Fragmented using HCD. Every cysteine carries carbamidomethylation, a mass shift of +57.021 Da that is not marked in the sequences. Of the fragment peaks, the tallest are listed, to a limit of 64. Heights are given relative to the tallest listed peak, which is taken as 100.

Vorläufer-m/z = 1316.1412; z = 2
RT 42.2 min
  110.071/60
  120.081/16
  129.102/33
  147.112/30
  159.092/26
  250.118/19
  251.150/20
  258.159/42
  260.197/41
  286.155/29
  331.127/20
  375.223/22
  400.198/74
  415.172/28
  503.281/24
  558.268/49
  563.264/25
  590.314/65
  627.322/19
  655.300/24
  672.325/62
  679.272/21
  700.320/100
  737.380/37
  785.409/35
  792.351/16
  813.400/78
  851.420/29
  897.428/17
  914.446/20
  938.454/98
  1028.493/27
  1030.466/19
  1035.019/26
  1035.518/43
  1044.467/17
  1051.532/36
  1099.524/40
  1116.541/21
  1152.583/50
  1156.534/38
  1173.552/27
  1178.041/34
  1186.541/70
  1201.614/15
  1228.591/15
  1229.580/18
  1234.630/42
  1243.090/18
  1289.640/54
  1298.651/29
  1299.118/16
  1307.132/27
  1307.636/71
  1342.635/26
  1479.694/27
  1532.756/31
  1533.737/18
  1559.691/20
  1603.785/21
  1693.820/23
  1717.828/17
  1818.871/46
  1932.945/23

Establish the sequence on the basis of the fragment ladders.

The precursor is at m/z 1316.1412, its charge is 2+, and its neutral mass is 2630.268 Da.

Series: y; read from: C-terminus; start: water plus a proton (19.018):
y1 147.112: +128.094 = K
y2 260.197: +113.085 = L/I
y3 375.223: +115.026 = D
y4 503.281: +128.058 = Q
y5 590.314: +87.033 = S
y6 737.380: +147.066 = F
y7 851.420: +114.040 = N
y8 938.454: +87.034 = S
y9 1051.532: +113.078 = L/I
y10 1152.583: +101.051 = T
y11 1289.640: +137.057 = H
y13 1532.756: +243.116 = tentatively D + K, or G + W, or R + S, order unknown
y14 1603.785: +71.029 = A
y15 1717.828: +114.043 = N
y16 1818.871: +101.043 = T
Intact peptide (MH+) less the final y ion: 812.40 = a stretch that the mass alone does not identify

b series from the N-terminal end, starting value H+ (1.007):
b2 286.155: +285.148 = tentatively E + R, or V + W, order unknown
b3 400.198: +114.043 = N
b4 563.264: +163.066 = Y
b5 700.320: +137.056 = H
b6 813.400: +113.080 = L/I
b7 914.446: +101.046 = T
b8 1028.493: +114.047 = N
b9 1099.524: +71.031 = A
b10 1156.534: +57.010 = G
b? 1693.820: +537.286 = a stretch that the mass alone does not identify

From b 1156.534, y 1289.640 and the neutral mass: 186.11 = W

These singly charged ions give only part of the sequence: {285.148}NYHLTNAGWHTLSNFSQDLK. Leu and Ile weigh the same, so both are written L.

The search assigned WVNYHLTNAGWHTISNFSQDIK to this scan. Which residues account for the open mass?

The gap of 285.148 is WV, calculated 285.148.
Whole peptide: calculated 2630.267 Da, measured 2630.268.

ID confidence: 99%
What each peak is: 110.071 -> immonium H | 120.081 -> immonium F | 129.102 -> y1-H2O | 147.112 -> y1 | 159.092 -> immonium W | 251.150 -> internal HL | 258.159 -> a2 | 260.197 -> y2 | 286.155 -> b2 | 331.127 -> internal SQD | 375.223 -> y3 | 400.198 -> b3 | 415.172 -> internal NYH | 503.281 -> y4 | 563.264 -> b4 | 590.314 -> y5 | 672.325 -> a5 | 700.320 -> b5 | 737.380 -> y6 | 785.409 -> a6 | 813.400 -> b6 | 851.420 -> y7 | 897.428 -> b7-NH3 | 914.446 -> b7 | 938.454 -> y8 | 1028.493 -> b8 | 1035.019 -> y18++ | 1035.518 -> y18++ iso1 | 1051.532 -> y9 | 1099.524 -> b9 | 1116.541 -> y19++ | 1152.583 -> y10 | 1156.534 -> b10 | 1173.552 -> y20++ | 1178.041 -> b20-NH3++ | 1186.541 -> b20++ | 1243.090 -> b21++ | 1289.640 -> y11 | 1307.132 -> precursor-H2O++ | 1307.636 -> precursor-NH3++ | 1342.635 -> b11 | 1479.694 -> b12 | 1532.756 -> y13 | 1603.785 -> y14 | 1693.820 -> b14 | 1717.828 -> y15 | 1818.871 -> y16